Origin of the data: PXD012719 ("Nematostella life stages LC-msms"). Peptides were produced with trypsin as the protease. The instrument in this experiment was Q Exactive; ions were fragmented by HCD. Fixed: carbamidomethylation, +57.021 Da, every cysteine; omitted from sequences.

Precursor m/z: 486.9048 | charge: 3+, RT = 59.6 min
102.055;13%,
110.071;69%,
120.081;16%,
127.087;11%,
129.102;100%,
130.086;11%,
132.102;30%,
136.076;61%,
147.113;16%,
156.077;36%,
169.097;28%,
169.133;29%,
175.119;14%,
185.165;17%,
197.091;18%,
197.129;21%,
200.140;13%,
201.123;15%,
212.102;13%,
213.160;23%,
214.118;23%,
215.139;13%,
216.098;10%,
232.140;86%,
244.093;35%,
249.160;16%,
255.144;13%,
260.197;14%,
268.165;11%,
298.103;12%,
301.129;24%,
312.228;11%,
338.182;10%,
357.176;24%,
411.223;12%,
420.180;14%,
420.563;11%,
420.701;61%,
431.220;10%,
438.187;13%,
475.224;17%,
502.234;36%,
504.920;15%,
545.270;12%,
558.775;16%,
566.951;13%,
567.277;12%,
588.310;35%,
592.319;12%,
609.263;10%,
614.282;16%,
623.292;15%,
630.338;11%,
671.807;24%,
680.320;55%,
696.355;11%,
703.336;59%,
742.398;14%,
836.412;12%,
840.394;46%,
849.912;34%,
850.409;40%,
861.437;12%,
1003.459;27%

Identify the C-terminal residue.
R (arginine).

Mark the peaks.
175.12,y1 +R
232.14,y2 +G
475.22,y4 +QD
588.31,y5 +L
703.34,y6 +D
840.39,y7 +H
420.70,y7++
1003.46,y8 +Y
502.23,y8++
558.78,y9++ +L
623.29,y10++ +E
680.32,y11++ +N
214.12,b2 +VN
614.28,b10++
671.81,y11-NH3++
197.09,b2-NH3
216.10,int. NE-CO
244.09,int. NE
301.13,int. YH
357.18,int. NEL
102.06,immonium E
110.07,immonium H
136.08,immonium Y

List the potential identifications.
1. VNELYHDLQDGR (0.99)

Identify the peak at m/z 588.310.
m/z: 588.310 | Ion: y5 | Description: the last 5 residues (LQDGR), charge 1+